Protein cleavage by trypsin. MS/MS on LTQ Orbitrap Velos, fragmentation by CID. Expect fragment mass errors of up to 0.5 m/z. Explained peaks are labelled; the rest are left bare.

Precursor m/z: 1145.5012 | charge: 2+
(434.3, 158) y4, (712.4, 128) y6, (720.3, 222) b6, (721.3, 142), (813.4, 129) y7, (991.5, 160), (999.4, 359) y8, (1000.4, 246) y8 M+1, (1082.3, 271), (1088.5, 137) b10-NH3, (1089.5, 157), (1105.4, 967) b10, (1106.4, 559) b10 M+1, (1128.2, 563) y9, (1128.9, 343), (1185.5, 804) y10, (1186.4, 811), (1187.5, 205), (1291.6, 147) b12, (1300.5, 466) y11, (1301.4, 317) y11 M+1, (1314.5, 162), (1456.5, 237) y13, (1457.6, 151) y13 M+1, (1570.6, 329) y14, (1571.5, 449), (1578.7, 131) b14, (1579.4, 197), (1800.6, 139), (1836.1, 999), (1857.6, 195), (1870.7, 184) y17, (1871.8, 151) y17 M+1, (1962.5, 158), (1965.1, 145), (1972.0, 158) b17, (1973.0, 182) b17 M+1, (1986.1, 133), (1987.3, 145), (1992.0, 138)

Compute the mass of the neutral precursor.
From (m/z − 1.00728) × 2 we get 2288.988 Da.

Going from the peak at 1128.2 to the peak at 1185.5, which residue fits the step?
The difference is 57.3, which corresponds to glycine (G), residue mass 57.0.

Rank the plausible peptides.
KQYANDNGVDGEWTYDDATK (0.99)

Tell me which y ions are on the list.
y4, y6, y7, y8, y9, y10, y11, y13, y14 and y17.

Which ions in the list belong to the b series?
b6, b10, b12, b14 and b17.

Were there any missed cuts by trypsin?
Cleavage was missed after K1, for a total of 1.

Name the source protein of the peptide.
Immunoglobulin G-binding protein G (spg, P06654, Streptococcus sp.), residues 257 to 276.